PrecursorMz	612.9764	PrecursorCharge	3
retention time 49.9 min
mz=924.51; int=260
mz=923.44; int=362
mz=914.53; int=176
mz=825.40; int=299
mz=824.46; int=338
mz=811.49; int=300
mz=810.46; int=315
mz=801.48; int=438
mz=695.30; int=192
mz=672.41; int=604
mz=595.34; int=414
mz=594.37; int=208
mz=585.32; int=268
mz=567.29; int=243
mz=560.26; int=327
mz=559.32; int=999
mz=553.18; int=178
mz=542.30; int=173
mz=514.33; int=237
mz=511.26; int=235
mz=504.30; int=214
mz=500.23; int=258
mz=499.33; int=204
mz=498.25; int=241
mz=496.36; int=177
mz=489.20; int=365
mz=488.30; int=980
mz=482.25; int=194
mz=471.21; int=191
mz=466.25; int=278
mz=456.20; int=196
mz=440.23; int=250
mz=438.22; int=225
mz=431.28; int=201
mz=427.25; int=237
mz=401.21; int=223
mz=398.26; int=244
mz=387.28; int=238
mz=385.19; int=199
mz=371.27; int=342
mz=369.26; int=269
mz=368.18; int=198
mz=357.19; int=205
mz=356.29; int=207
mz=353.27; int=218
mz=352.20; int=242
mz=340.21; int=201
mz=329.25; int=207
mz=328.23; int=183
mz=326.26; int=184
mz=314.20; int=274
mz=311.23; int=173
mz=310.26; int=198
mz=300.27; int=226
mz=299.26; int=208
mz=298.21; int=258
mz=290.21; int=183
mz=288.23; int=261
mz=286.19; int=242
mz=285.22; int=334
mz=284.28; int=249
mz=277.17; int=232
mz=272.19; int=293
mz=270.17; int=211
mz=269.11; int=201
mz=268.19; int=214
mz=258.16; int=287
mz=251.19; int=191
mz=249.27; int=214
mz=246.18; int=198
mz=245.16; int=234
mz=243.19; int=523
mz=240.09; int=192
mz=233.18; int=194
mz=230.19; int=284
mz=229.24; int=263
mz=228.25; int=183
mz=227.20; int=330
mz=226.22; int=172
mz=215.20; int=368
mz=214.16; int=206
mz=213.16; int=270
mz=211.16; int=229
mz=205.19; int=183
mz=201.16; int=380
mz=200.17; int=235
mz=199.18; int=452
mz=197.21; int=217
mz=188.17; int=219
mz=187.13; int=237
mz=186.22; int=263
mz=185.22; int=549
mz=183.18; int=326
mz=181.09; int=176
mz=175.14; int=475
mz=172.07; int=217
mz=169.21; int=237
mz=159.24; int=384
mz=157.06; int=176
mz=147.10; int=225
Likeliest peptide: M(+15.99)EYLAAEVLELAGNAAR
How sure: 0.99
Modifications: oxidation on M1
Backbone bonds with an ion: 13 of 16
Termini: one end was not made by the enzyme
What each peak is:
175.14,y1+ +R
246.18,y2+ +A
159.24,y3++ +A
431.28,y4+ +N
488.30,y5+ +G
559.32,y6+ +A
672.41,y7+ +L
801.48,y8+ +E
401.21,y8++
914.53,y9+ +L
440.23,b3+ +M(+15.99)EY
553.18,b4+ +L
695.30,b6+ +AA
824.46,b7+ +E
923.44,b8+ +V
471.21,y5-NH3+
542.30,y6-NH3+
489.20,y5+ isotope
560.26,y6+ isotope
924.51,b8+ isotope

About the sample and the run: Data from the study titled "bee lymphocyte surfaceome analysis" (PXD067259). Material from Apis mellifera was analysed. Sample conditions: material: hemocytes; extract: cell-surface tryptic shaving peptides. Peptides were generated by digestion with trypsin. Acquisition details: instrument Orbitrap Exploris 240, fragmentation HCD. Expect fragment mass errors of up to 0.5 m/z.